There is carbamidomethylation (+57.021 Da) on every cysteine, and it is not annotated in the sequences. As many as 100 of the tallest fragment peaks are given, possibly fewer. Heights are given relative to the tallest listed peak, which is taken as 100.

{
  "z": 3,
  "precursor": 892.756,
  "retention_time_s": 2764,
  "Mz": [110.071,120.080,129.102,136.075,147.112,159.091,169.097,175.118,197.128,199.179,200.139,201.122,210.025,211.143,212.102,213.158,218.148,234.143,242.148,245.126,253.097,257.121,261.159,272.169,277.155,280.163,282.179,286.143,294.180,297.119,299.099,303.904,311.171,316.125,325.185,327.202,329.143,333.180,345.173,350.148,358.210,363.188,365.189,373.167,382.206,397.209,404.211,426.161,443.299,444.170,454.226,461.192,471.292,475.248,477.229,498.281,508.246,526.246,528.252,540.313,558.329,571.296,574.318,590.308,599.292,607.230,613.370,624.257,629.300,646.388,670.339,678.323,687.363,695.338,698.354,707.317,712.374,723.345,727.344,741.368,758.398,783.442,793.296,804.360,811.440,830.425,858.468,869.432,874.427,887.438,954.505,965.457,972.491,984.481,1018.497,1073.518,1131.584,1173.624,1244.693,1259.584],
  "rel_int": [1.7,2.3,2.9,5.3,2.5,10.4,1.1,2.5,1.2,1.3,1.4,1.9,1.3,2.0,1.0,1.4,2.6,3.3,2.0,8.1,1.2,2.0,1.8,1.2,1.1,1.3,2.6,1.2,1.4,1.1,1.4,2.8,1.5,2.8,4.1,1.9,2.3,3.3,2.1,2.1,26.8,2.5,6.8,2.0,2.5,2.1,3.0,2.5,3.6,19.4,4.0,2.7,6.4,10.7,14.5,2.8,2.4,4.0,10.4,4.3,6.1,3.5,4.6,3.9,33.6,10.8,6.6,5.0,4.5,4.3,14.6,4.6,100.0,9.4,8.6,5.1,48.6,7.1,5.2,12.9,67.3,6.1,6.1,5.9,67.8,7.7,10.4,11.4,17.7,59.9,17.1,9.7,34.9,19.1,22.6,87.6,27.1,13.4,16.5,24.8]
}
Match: LNHYAIVPSGSDYWWEAPLNESK
Probability correct: 99%
Modifications: none; Calculated monoisotopic mass: 2675.2656 Da; Share of listed intensity explained: 64%; Bond coverage: 15 of 22; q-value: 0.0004; Precursor neutral mass: 2675.246 Da
Ion assignments: y(1) (147.112), y(2) (234.143), y(3) (363.188), y(4) (477.229), y(5) (590.308), y(6) (687.363), y(7) (758.398), y(8) (887.438), y(9) (1073.518), y(10) (1259.584), b(3) (365.189), b(4) (528.252), b(5) (599.292), b(6) (712.374), b(7) (811.440), y(1)-H2O (129.102), y(3)-H2O (345.173), y(6)-NH3 (670.339), y(7)-NH3 (741.368), y(8)-H2O (869.432), y(13)-NH3(2+) (804.360), b(6)-NH3 (695.338), a(2) (200.139), a(5) (571.296), a(7) (783.442), internal-AP (169.097), internal-VP (197.128), internal-PL (211.143), internal-IV (213.158), internal-APL (282.179), internal-WE (316.125), internal-PLN (325.185), internal-PSGS (329.143), internal-YW (350.148), internal-PSGSD (444.170), internal-PLNE (454.226), internal-PSGSDY (607.230), H immonium (110.071), Y immonium (136.075), W immonium (159.091)

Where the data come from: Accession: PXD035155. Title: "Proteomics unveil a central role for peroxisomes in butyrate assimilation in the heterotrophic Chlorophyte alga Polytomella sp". Sample organism: Polytomella sp. SAG 198.80. The study asks which metabolic pathways let the non-photosynthetic green alga Polytomella sp. assimilate butyrate, a volatile fatty acid found in dark fermentation effluents. Cells were grown on acetate or butyrate at 1 gC/L, sampled in exponential phase and compared by label-free quantitative proteomics, with three biological replicates per carbon source. Proteins were subjected to digestion with trypsin. These spectra were measured on Q Exactive HF.